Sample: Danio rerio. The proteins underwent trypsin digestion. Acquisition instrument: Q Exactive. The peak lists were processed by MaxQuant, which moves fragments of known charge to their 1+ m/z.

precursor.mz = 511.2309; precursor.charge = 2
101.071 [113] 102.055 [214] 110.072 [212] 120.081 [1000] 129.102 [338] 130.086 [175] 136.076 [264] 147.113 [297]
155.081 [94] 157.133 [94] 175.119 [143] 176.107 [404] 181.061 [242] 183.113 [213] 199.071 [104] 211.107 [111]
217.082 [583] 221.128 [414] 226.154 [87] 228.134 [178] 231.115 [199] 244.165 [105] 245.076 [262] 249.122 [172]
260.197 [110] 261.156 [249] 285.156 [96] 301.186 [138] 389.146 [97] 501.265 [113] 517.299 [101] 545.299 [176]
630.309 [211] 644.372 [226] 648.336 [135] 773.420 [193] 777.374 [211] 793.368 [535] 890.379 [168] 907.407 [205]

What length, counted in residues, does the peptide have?
8 residues in total.

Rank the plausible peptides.
DEEMEQIK
How sure: 99%
Runners-up: none in contention

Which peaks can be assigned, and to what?
101.071 immonium Q, 102.055 immonium E, 129.102 y1-H2O, 130.086 y1-NH3, 147.113 y1, 217.082 a2, 245.076 b2, 260.197 y2, 389.146 internal MEQ, 517.299 y4, 648.336 y5, 777.374 y6

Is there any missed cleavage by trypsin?
No.

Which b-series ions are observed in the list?
b2.

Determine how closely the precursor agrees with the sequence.
Error in ppm: +3.8 (calculated m/z 511.2290).